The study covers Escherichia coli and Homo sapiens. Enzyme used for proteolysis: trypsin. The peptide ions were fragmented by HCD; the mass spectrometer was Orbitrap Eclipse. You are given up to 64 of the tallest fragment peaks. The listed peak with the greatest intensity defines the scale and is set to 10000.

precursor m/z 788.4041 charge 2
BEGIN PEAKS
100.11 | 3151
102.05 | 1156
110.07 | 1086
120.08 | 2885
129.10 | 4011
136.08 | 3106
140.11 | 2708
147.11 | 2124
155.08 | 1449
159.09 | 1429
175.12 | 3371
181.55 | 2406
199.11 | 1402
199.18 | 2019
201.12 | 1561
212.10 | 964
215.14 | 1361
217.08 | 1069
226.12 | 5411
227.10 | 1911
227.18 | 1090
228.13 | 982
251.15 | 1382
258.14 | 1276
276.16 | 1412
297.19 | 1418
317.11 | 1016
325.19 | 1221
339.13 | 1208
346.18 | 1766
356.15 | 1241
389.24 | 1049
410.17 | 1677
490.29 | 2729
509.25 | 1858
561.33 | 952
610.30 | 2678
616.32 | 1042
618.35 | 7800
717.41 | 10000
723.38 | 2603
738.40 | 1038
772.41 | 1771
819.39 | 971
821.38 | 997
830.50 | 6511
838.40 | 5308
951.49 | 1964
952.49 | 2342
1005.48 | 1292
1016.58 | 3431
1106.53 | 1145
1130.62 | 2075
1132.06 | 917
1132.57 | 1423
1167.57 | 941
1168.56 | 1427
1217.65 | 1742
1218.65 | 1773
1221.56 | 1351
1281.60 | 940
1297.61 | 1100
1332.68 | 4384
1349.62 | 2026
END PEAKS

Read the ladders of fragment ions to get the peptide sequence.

The precursor, m/z 788.4041 with charge state 2+, has neutral mass 1574.794 Da.

y series, read from the C-terminus, starting from water plus a proton (19.018):
y1 147.11: +128.09 = K
y2 276.16: +129.05 = E
y3 389.24: +113.08 = L/I
y4 490.29: +101.05 = T
y5 561.33: +71.04 = A
y6 618.35: +57.02 = G
y7 717.41: +99.06 = V
y8 830.50: +113.09 = L/I
y9 1016.58: +186.08 = W
y10 1130.62: +114.04 = N
y11 1217.65: +87.03 = S
y12 1332.68: +115.03 = D
From the last y ion to the intact peptide (MH+): 243.12 = tentatively D + K, or R + S, order unknown

Putting the steps together: [243.12 Da]DSNWLVGATLEK. This is not a full sequence. Read L as L or I.

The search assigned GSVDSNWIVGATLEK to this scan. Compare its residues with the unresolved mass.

GSV weighs 243.122, for the gap of 243.12.
Peptide mass: 1574.794 Da (calculated).

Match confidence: 99%
Fragment ions:
102.05,imm(E)
129.10,y(1)-H2O
147.11,y(1)
159.09,imm(W)
226.12,b(3)-H2O
228.13,VGA internal
258.14,y(2)-H2O
276.16,y(2)
317.11,DSN internal
389.24,y(3)
490.29,y(4)
561.33,y(5)
618.35,y(6)
717.41,y(7)
830.50,y(8)
1016.58,y(9)
1130.62,y(10)
1217.65,y(11)
1218.65,y(11) 13C
1332.68,y(12)
Probably mixed in: KPGM[Oxidation]FFNPEESELDLTYGNR/3 at m/z 787.37, with y(1) 175.12, y(3) 346.18, y(4) 509.25, y(5) 610.30, y(6) 723.38, y(7) 838.40, y(8) 951.49, y(10) 1167.57